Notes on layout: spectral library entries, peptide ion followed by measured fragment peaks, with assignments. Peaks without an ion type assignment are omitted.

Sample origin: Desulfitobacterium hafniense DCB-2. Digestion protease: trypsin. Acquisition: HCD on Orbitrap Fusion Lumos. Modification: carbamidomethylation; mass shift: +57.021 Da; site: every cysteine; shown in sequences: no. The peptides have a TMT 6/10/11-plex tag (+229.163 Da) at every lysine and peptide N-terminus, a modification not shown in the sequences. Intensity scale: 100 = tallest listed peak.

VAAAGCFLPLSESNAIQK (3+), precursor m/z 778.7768
120.0818 69 F immonium
133.0442 8 C(cam) immonium
183.1508 30 internal-LP-CO
189.0886 4 internal-SE-CO
201.1251 3 internal-LS
202.0839 5 internal-SN
211.1459 17 internal-LP
217.0838 7 internal-SE
230.1721 40 intact tag
273.1217 9 internal-SNA
280.1680 11 internal-PLS-H2O
298.1788 11 internal-PLS
301.2465 8 a1
304.1166 3 internal-SES
329.2417 17 b1
372.2847 3 a2
376.2793 41 y1
400.2796 24 b2
427.2225 6 internal-PLSE
443.3231 3 a3
471.3174 41 b3
486.3285 5 y2-H2O
487.3123 14 y2-NH3
504.3391 65 y2
514.2548 3 internal-PLSES
542.3552 39 b4
599.3768 37 b5
617.4239 34 y3
688.4613 19 y4
731.4132 39 a6
759.4083 100 b6
802.5048 14 y5
872.5110 3 y6-NH3
878.4826 32 a7
889.5377 18 y6
906.4779 82 b7
991.5668 13 a8
1001.5582 3 b8-H2O
1018.5797 8 y7
1019.5632 50 b8
1087.6034 3 y8-H2O
1088.5875 5 y8-NH3
1105.6136 15 y8
1298.7289 5 b11-H2O
1315.7500 17 y10
ID confidence: confident

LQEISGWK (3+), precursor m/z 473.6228
102.0559 6 E immonium
145.0622 2 internal-SG
159.0932 33 W immonium
201.1252 2 internal-IS
216.1151 6 internal-GW-CO
230.1723 46 intact tag
244.1102 4 internal-GW
273.1704 15 y2-NH3(2+)
281.6839 2 y2(2+)
315.2623 10 a1
343.2575 32 b1
345.2006 8 y4-NH3(2+)
359.2530 2 y1-NH3
376.2793 91 y1
443.3223 7 a2
471.3171 54 b2
562.3600 20 y2
572.3655 35 a3
582.3500 2 b3-H2O
583.3344 2 b3-NH3
600.3605 100 b3
619.3817 25 y3
685.4502 5 a4
688.4033 3 y4-H2O
706.4142 38 y4
713.4453 12 b4
782.4675 2 b5-H2O
800.4780 7 b5
839.4888 2 b6-H2O
857.4993 6 b6
ID confidence: confident

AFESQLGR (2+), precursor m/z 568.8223
101.0719 10 Q immonium
112.0880 10 R-NH3 immonium
120.0820 17 F immonium
158.0939 35 y1-NH3
175.1206 62 y1
198.0891 8 internal-SQ-H2O
215.1158 25 y2-NH3
216.0999 18 internal-SQ
230.1723 100 intact tag
232.1424 13 y2
249.1257 6 internal-FE-CO
273.2149 31 a1
277.1209 16 internal-FE
301.2103 37 b1
327.1328 8 internal-ESQ-H2O
328.2009 16 y3-NH3
345.1442 6 internal-ESQ
345.2279 8 y3
420.2853 9 a2
448.2802 38 b2
456.2609 5 y4-NH3
549.3286 15 a3
559.8172 6 precursor-H2O(2+)
560.3197 47 y5
577.3237 69 b3
636.3610 9 a4
646.3459 19 b4-H2O
664.3564 51 b4
689.3629 15 y6
764.4202 28 a5
774.4051 12 b5-H2O
792.4157 70 b5
836.4321 43 y7
877.5054 6 a6
905.5005 12 b6
962.5245 9 b7
ID confidence: confident

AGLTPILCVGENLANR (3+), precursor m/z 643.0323
133.0442 16 C(cam) immonium
158.0939 3 y1-NH3
175.1205 17 y1
183.1508 15 internal-PI-CO
187.0728 4 internal-GE
200.1411 3 internal-NL-CO
211.1459 8 internal-PI
228.1361 3 internal-NL
230.1722 7 intact tag
232.1134 15 internal-CV-CO
260.1085 4 internal-CV
272.1377 9 y2-NH3
273.2150 3 a1
274.1243 7 internal-LC
289.1645 9 y2
301.1170 10 internal-GEN
301.2103 4 b1
317.1303 3 internal-CVG
324.2313 3 internal-PIL
343.1758 4 y3-NH3
358.2322 15 b2
360.2022 12 y3
414.2019 4 internal-GENL
443.3225 12 a3
471.3178 34 b3
473.2874 7 y4
544.3711 10 a4
554.3555 55 b4-H2O
570.3039 4 y5-NH3
572.3661 100 b4
587.3312 18 y5
651.4091 4 b5-H2O
669.4183 4 b5
716.3747 10 y6
754.5092 22 a6
755.3860 3 y7-H2O
756.3717 5 y7-NH3
773.3962 79 y7
782.5044 59 b6
855.4398 3 y8-NH3
867.5952 4 a7
872.4655 36 y8
895.5895 20 b7
1015.4733 4 y9-NH3
1027.6257 3 a8
1032.4972 32 y9
1055.6208 4 b8
1145.5828 16 y10
ID confidence: confident